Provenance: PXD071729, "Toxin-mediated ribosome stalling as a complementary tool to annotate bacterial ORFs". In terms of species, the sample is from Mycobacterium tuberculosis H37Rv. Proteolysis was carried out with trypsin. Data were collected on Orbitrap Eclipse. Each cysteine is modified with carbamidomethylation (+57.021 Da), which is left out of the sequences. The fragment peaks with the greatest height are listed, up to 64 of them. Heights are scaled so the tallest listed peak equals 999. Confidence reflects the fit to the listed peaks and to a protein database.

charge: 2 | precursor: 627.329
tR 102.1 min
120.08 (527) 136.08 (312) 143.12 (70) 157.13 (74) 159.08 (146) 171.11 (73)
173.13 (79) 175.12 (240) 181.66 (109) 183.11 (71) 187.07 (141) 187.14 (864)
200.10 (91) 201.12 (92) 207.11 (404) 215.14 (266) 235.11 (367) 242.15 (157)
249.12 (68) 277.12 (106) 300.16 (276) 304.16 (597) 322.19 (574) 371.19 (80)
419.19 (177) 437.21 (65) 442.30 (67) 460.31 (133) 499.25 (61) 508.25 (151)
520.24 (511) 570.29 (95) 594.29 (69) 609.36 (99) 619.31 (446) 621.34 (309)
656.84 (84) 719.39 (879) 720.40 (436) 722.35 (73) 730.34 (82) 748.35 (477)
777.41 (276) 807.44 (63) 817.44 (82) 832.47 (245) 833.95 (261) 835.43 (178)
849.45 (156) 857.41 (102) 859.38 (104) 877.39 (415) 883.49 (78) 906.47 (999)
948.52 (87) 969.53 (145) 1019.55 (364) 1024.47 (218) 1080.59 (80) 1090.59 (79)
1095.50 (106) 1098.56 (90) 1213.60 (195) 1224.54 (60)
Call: YAIGEVLADFR (99%)
PTMs: none | Elemental formula: C58H88N14O17 | Monoisotopic mass: 1252.6452 Da | Bonds covered: 10 of 10 | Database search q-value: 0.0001 | Protein: Bifunctional AAC/APH (Rv3225c, O05841) | Location: 457-467 | Precursor neutral mass: 1252.643 Da
Annotation:
y1: 175.12
y2: 322.19
y3: 437.21
y4: 508.25
y5: 621.34
y6: 720.40
y7: 849.45
y8: 906.47
y9: 1019.55
y10: 1090.59
b2: 235.11
b8: 817.44
a2: 207.11
internal AIG: 242.15
imm F: 120.08
imm Y: 136.08
Probably mixed in: DALAQASEAFEEVTDER (3+, m/z 627.62): b2 187.07, b3 300.16, y2 304.16, b4 371.19, y3 419.19, b5 499.25, y4 520.24, b6 570.29, y5 619.31, y6 748.35, b9 857.41, y7 877.39, y8 1024.47, y9 1095.50, y10 1224.54